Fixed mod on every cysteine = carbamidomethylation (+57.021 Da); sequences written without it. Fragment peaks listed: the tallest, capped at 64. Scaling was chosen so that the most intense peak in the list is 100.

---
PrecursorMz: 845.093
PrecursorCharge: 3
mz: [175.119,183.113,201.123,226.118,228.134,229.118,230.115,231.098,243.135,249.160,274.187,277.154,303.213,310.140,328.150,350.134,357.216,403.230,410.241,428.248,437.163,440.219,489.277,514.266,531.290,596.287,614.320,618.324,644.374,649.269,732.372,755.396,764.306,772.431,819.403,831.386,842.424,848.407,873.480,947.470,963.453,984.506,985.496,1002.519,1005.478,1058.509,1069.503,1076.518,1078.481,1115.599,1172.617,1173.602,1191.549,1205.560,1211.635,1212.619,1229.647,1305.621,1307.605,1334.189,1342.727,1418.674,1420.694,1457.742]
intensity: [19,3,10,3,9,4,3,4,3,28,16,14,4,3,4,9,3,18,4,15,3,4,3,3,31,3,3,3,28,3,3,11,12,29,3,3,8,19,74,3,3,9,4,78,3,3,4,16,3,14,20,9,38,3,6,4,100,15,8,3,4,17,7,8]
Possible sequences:
  LDKAPTESYADIGGLETQIQEVR [90%]
Modifications: none | Bonds covered: 19 of 22 | Taxon: Verticillium dahliae | Residues the ladder does not order: L1-D2, P5-E7
Interpreted peaks: 175.119 [y1]; 274.187 [y2]; 403.230 [y3]; 531.290 [y4]; 644.374 [y5]; 772.431 [y6]; 873.480 [y7]; 1002.519 [y8]; 1115.599 [y9]; 1172.617 [y10]; 1229.647 [y11]; 1342.727 [y12]; 1457.742 [y13]; 229.118 [b2]; 357.216 [b3]; 428.248 [b4]; 755.396 [b7]; 842.424 [b8]; 1005.478 [b9]; 1076.518 [b10]; 1191.549 [b11]; 596.287 [b11++]; 1418.674 [b14]; 514.266 [y4-NH3]; 984.506 [y8-H2O]; 985.496 [y8-NH3]; 1211.635 [y11-H2O]; 1212.619 [y11-NH3]; 410.241 [b4-H2O]; 1058.509 [b10-H2O]; 201.123 [a2]; 228.134 [int. IGG]; 230.115 [int. TQ]; 231.098 [int. TE]; 243.135 [int. LE]; 310.140 [int. PTE-H2O]; 328.150 [int. PTE]; 350.134 [int. YAD]; 437.163 [int. SYAD]

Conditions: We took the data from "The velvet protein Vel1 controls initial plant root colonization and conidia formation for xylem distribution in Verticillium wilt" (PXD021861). Sample from Verticillium dahliae JR2. Conditions of this sample: strain: JR2; material: mycelium; medium: potato dextrose medium; time: 72 h growth; extract: GFP-Trap affinity pull-down. Protease for the digest: trypsin. The spectra were recorded on Q Exactive HF. Peaks come from MaxQuant's processed lists, in which most multiply charged fragments are given as 1+.